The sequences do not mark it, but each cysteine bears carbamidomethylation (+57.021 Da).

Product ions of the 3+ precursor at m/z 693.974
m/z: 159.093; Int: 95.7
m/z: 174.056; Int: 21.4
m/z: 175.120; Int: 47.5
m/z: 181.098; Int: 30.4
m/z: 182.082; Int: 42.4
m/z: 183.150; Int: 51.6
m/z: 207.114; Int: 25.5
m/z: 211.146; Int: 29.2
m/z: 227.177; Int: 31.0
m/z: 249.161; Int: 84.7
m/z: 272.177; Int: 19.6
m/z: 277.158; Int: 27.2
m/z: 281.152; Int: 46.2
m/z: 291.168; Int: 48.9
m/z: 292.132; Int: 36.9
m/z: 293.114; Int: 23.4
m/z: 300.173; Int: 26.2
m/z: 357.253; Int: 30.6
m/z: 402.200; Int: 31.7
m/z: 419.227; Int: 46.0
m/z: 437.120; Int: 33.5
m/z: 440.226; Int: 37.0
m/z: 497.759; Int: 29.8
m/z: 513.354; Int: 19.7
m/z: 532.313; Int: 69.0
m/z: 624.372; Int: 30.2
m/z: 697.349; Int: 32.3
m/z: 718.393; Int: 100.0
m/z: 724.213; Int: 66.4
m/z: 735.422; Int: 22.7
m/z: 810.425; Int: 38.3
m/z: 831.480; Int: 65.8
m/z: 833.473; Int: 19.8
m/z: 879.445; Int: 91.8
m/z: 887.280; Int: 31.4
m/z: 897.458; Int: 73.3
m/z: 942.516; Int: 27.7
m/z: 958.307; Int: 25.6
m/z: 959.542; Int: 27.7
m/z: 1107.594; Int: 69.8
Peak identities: y3 291.168, y4 419.227, y5 532.313, y6 718.393, y7 831.480, y8 959.542, b5 724.213, b6 887.280, b7 958.307, y4-NH3 402.200, y8-NH3 942.516, int(CM(ox)E) 437.120, imm. W 159.093
Potential peptides:
* (ac)-MNCM(ox)EYAYQLWLQGSK | 60%
* (ac)-M(ox)NCMEYAYQLWLQGSK | 25%
* something else | 15%
Measured neutral mass: 2078.900 Da

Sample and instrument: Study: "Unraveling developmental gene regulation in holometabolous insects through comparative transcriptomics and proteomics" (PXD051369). Sampled organism(s): Bombyx mori. Experimental condition: material: whole animal; time: egg, freshly laid (white); stage: egg. Digestion enzyme: trypsin. The instrument in this experiment was Orbitrap Exploris 480; ions were fragmented by HCD.